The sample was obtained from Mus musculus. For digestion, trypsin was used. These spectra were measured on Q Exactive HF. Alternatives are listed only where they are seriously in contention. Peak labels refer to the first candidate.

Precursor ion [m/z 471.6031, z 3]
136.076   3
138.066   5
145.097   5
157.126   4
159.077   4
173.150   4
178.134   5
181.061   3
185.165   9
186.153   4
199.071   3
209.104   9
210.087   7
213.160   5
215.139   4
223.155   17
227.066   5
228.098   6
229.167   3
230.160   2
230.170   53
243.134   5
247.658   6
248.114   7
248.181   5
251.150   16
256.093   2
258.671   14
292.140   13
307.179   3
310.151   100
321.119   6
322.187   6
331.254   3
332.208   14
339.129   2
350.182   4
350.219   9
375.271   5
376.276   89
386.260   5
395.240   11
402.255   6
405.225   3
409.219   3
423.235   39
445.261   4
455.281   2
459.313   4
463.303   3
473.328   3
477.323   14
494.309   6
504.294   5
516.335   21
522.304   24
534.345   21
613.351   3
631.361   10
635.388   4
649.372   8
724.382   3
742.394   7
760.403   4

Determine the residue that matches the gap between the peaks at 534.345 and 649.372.
Peak-to-peak difference 115.027; matches aspartate (D), residue mass 115.027.

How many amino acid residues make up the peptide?
Its length is 11 residues.

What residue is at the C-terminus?
That is lysine (K).

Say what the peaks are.
376.276 y1; 477.323 y2; 534.345 y3; 649.372 y4; 310.151 b3; 423.235 b4; 522.304 b5; 635.388 b6; 459.313 y2-H2O; 230.160 y2-H2O^2; 516.335 y3-H2O; 258.671 y3-H2O^2; 631.361 y4-H2O; 760.403 y5-H2O; 292.140 b3-H2O; 405.225 b4-H2O; 504.294 b5-H2O; 145.097 a2; 395.240 a4; 494.309 a5; 159.077 int. GT; 185.165 int. IV-CO; 209.104 int. AH; 213.160 int. IV; 215.139 int. LE-CO; 223.155 int. HI-CO; 243.134 int. LE; 251.150 int. HI; 322.187 int. AHI; 350.219 int. HIV; 463.303 int. HIVL; 230.170 intact tag

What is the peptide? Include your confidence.
TAHIVLEDGTK[+229.1629], probability 99%

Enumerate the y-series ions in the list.
y1, y2, y3 and y4.

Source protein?
Carbamoyl-phosphate synthase [ammonia], mitochondrial (Cps1, Q8C196), residues 45 to 55.